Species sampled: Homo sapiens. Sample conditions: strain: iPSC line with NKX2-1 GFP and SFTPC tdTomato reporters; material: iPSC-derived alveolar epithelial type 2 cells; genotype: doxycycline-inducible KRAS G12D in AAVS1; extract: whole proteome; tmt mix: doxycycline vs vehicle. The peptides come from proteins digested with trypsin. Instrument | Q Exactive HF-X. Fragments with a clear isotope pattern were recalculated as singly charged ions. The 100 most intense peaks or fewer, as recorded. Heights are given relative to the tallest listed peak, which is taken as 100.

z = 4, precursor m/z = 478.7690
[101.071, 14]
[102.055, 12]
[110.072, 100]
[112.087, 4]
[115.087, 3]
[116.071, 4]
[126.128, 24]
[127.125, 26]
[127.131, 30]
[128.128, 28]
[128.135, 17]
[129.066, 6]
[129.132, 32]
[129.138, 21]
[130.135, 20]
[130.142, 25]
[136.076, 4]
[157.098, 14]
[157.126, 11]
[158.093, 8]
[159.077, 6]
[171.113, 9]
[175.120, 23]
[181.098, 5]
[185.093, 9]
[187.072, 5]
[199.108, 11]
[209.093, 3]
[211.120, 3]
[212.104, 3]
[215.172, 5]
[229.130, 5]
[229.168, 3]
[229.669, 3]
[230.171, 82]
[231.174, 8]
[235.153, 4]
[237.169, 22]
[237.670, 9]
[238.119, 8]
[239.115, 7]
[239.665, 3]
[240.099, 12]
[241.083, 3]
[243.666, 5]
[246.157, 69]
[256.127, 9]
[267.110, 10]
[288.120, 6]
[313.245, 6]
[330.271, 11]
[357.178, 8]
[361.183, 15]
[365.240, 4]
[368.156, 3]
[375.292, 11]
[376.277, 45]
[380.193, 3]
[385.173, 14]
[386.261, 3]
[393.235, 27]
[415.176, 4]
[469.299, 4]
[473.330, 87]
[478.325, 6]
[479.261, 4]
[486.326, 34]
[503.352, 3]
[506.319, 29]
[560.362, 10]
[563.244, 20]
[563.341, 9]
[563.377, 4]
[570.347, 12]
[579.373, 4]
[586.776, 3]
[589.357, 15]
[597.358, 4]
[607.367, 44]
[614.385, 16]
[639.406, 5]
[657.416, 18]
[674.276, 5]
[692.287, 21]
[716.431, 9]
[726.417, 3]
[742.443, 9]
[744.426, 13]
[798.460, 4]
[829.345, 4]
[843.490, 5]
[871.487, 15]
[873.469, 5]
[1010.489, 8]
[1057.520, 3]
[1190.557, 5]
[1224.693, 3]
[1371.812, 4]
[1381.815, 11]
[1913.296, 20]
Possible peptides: {"K(+229.16)QQQEPTGEPSPK(+229.16)": 0.85, "(+229.16)-KQQQEPTGEPSPK(+229.16)": 0.10}
Positional isomers that this scan does not fully resolve.
PTMs: a TMT 6/10/11-plex tag on K1 and a TMT 6/10/11-plex tag on K13
Precursor error: +0.1 ppm
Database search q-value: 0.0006
Source protein: High mobility group protein HMGI-C (HMGA2, P52926)
Residues: 34-46
Organism: Homo sapiens
Observed mass: 1911.047 Da
Residues the ladder does not order: K1-Q2, P6-E9
Identified fragments for the first candidate: Imm-Q at 101.071, Imm-E at 102.055, reporter at 126.128, reporter at 127.125, reporter at 127.131, reporter at 128.128, reporter at 128.135, reporter at 129.132, reporter at 129.138, reporter at 130.135, reporter at 130.142, tag ion at 230.171, tag ion isotope at 231.174, b2-NH3++ at 235.153, y2++ at 237.169, y2++ isotope at 237.670, b2++ at 243.666, TGE internal at 288.120, a1+ at 330.271, y1+ at 376.277, EPTG internal at 385.173, b2-NH3+ at 469.299, y2+ at 473.330, b2+ at 486.326, y3+ at 560.362, b3-NH3+ at 597.358, b3+ at 614.385, y4-H2O+ at 639.406, y4+ at 657.416, b4+ at 742.443, a5+ at 843.490, b5+ at 871.487